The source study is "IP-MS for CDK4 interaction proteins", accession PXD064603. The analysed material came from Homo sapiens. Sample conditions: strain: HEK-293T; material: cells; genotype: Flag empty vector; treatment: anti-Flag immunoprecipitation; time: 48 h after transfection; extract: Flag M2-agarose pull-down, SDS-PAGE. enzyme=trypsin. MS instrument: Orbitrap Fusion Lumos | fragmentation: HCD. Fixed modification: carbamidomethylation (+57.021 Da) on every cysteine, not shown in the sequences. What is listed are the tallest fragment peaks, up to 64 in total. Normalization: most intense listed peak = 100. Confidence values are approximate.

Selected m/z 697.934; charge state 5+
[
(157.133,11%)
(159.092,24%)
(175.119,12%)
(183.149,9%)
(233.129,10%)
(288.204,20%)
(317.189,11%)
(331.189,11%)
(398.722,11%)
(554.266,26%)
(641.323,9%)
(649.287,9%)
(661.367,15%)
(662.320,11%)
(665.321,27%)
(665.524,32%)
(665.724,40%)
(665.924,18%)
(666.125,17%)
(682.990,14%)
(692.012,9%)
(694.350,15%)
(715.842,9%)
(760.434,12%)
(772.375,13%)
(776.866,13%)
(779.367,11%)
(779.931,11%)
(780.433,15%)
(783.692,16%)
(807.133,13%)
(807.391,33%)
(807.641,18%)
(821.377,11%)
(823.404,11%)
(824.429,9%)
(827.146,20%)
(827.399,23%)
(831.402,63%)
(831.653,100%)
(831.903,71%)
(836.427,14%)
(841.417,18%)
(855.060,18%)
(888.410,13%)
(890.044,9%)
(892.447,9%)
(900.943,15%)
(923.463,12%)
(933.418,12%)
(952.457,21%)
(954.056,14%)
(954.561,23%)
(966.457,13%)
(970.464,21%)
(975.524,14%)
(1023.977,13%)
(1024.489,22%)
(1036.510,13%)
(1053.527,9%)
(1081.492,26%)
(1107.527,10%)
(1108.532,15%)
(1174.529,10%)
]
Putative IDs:
  YPIEHGIITNWDDMEKIWHHT[Formyl]FYNELR (0.90)
Chemical formula: C161H225N41O45S
Monoisotopic mass: 3484.6299 Da
Share of listed intensity explained: 40%
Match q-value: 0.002
Neutral mass: 3484.634 Da
Marked peaks: 159.092: W immonium | 175.119: y1 | 233.129: a2 | 288.204: y2 | 554.266: y8 2+ | 665.321: y26 5+ | 665.524: y26 5+ iso1 | 665.724: y26 5+ iso2 | 665.924: y26 5+ iso3 | 682.990: y15 3+ | 694.350: y5 | 715.842: y10 2+ | 772.375: y11 2+ | 821.377: y18 3+ | 823.404: y6-H2O | 836.427: y12 2+ | 841.417: y6 | 855.060: y19 3+ | 892.447: y13-NH3 2+ | 900.943: y13 2+ | 952.457: y7-H2O | 966.457: y14 2+ | 970.464: y7 | 1023.977: y15 2+ | 1081.492: y16 2+ | 1107.527: y8 | 1174.529: y17 2+